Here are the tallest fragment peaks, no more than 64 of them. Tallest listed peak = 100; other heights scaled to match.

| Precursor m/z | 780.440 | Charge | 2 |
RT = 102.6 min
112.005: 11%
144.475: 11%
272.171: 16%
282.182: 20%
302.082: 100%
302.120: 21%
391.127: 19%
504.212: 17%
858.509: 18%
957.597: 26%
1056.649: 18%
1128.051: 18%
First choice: M(+15.99)DQLVVVNPIFIR - 90%
Mods: oxidation on M1
Elemental formula: C71H118N18O19S
Share of listed intensity explained: 33%
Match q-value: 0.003
Source protein: Glycosyltransferase (BSQ49_08735, A0A3Q8CCR7)
Species: Liquorilactobacillus hordei
Ion assignments: 858.509 is y7; 957.597 is y8; 1056.649 is y9; 391.127 is b3; 504.212 is b4

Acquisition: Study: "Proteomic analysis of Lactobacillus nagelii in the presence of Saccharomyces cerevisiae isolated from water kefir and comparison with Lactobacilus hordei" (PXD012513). The sample: organism: Liquorilactobacillus hordei; strain: TMW 1.1822; material: whole culture cells; treatment: none (single culture); time: 10 hour; medium: water kefir medium. Protease for the digest: trypsin. Measured on Q Exactive HF (HCD).